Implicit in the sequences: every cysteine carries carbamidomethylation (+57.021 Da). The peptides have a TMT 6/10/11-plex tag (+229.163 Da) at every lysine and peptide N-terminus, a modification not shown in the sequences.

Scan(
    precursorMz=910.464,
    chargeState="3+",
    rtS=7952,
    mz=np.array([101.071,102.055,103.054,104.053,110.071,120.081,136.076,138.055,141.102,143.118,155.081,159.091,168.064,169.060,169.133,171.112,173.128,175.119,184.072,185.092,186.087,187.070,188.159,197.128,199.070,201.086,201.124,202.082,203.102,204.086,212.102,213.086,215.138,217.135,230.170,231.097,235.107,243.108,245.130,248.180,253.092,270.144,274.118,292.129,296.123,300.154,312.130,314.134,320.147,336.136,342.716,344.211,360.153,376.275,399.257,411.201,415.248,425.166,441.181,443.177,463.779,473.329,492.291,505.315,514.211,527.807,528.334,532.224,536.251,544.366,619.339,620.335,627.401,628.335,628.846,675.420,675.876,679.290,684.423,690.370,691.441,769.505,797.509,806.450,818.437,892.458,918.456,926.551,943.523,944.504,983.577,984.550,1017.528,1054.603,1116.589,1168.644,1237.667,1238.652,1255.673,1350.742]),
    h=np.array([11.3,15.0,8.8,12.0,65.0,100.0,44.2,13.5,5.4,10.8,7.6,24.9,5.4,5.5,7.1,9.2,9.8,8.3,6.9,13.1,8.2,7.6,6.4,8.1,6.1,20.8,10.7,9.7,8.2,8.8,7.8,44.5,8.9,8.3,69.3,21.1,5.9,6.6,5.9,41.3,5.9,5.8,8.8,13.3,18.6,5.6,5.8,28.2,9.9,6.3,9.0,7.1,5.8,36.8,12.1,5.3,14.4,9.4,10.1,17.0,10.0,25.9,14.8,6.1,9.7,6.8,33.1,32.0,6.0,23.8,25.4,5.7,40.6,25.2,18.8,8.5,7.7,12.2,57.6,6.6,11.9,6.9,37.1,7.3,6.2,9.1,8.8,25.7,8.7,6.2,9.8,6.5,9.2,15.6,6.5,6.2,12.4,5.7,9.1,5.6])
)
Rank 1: NALVGIEGANSIFSGFMLFPDTEA
Estimated probability: 0.99
Mods: only the fixed ones | Molecular formula: C121[13C]4H190N27[15N]O38S | Theoretical neutral mass: 2728.3621 Da | Matched intensity: 44% | Bonds covered: 14 of 23 | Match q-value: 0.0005
Explained peaks: imm. E = 102.06, imm. M = 104.05, imm. F = 120.08, y2-H2O = 201.09, whole tag = 230.17, internal-GAN = 243.11, internal-FSG-H2O = 274.12, internal-FSG = 292.13, internal-PDT-H2O = 296.12, internal-GIE = 300.15, internal-PDT = 314.13, y3 = 320.15, internal-GFM = 336.14, b1 = 344.21, internal-FPD = 360.15, b2 = 415.25, internal-PDTE = 443.18, y5-H2O = 514.21, b3 = 528.33, y5 = 532.22, b4 = 627.40, y6 = 679.29, b5 = 684.42, b6 = 797.51, b7 = 926.55, b8 = 983.58, b9 = 1054.60, b10 = 1168.64, b11-H2O = 1237.67, b11-NH3 = 1238.65, b11 = 1255.67, b12-H2O = 1350.74

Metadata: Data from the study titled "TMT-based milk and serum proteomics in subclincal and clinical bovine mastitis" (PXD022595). Sample organism: Bos taurus. Sample conditions: material: serum. Digestion enzyme: trypsin. MS/MS acquired on Q Exactive.